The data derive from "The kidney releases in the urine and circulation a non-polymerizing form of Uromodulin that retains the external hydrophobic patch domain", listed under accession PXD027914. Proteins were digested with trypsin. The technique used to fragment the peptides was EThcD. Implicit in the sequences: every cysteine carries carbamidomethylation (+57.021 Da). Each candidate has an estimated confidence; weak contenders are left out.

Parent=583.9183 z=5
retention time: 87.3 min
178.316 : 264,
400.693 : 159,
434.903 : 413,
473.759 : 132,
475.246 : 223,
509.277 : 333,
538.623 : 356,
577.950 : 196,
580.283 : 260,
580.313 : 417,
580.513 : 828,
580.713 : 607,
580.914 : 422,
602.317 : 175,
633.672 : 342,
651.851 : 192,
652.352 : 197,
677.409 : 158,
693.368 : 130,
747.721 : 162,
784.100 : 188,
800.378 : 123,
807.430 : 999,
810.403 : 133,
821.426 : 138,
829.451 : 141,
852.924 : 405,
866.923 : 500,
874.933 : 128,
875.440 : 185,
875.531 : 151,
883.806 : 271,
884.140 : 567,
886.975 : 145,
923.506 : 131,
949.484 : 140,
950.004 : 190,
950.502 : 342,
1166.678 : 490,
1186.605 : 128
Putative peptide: IAHPLAGANTAWVPSPTAAALHALHYHK
Confidence: 0.90
PTMs: none; Monoisotopic mass: 2914.5355 Da; Cleavages seen: 8 of 27; Residues whose order the peaks leave open: I1-G7, A8-T10, P14-A18, A19-H25, H27-K28
Labelled peaks:
mz,ion
807.430,y15(2+)
580.513,prec-17(5+)
580.713,prec-17(5+) M+1
884.140,c26(3+) M+1
580.914,prec-17(5+) M+2
580.313,prec-18(5+)
538.623,y15(3+)
633.672,y17(3+)
950.502,y17(2+) M+1
509.277,b11(2+)
883.806,c26(3+)
652.352,b13(2+) M+1
651.851,b13(2+)
950.004,y17(2+)
602.317,b12(2+)
677.409,c7
886.975,c18(2+)
829.451,c25(3+)
473.759,b10(2+)
1186.605,b12-17